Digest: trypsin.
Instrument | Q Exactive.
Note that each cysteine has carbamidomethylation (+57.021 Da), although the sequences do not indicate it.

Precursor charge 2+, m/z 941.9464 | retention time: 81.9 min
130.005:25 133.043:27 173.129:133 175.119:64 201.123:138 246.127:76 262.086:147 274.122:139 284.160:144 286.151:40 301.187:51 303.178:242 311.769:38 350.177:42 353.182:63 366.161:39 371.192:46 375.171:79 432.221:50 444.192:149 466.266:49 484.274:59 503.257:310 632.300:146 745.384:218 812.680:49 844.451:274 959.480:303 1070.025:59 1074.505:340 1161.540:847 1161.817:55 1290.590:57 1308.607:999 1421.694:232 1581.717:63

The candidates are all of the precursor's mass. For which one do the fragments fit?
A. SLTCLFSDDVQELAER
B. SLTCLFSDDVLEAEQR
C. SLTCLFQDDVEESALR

B
Matched b and y ions stand at 10 for A, 14 for B and 6 for C.

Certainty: 99%
Assigned peaks:
175.12 y1
303.18 y2
432.22 y3
503.26 y4
632.30 y5
745.38 y6
844.45 y7
959.48 y8
1074.51 y9
1161.54 y10
1308.61 y11
1421.69 y12
1581.72 y13
201.12 b2
286.15 y2-17
1290.59 y11-18
284.16 b3-18
444.19 b4-18
173.13 a2
246.13 int. CL-28
262.09 int. TC
274.12 int. CL
375.17 int. LTC
133.04 imm. C(cam)